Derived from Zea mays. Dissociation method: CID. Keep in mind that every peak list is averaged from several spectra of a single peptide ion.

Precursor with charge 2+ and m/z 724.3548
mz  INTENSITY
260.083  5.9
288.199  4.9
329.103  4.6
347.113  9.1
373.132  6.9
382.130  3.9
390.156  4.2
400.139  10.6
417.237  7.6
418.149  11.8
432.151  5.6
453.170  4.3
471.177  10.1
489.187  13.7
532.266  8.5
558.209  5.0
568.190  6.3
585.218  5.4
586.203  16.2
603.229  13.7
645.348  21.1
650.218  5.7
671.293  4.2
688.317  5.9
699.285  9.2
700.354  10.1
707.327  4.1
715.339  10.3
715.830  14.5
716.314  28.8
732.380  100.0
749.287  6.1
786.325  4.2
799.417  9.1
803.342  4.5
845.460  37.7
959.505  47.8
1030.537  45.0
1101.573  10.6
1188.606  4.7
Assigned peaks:
- y(2) +LR, 288.199
- y(3) +E, 417.237
- y(4) +D, 532.266
- y(5) +L, 645.348
- y(6) +S, 732.380
- y(7) +I, 845.460
- y(8) +N, 959.505
- y(9) +A, 1030.537
- y(10) +A, 1101.573
- y(11) +S, 1188.606
- b(3) +SGD, 260.083
- b(4) +S, 347.113
- b(5) +A, 418.149
- b(6) +A, 489.187
- b(7) +N, 603.229
- b(8) +I, 716.314
- b(9) +S, 803.342
- b(4)-H2O, 329.103
- b(5)-H2O, 400.139
- b(6)-H2O, 471.177
- b(7)-H2O, 585.218
- b(7)-NH3, 586.203
- b(8)-NH3, 699.285
- a(5), 390.156
- a(8), 688.317
- prec-H2O 2+, 715.339
- prec-NH3 2+, 715.830
Peptide candidates: {"SGDSAANISLDELR": "high, 99%"}
Modifications: none
Chemical formula: C58H98N18O25
Matched intensity: 86%
Bond coverage: 10 of 13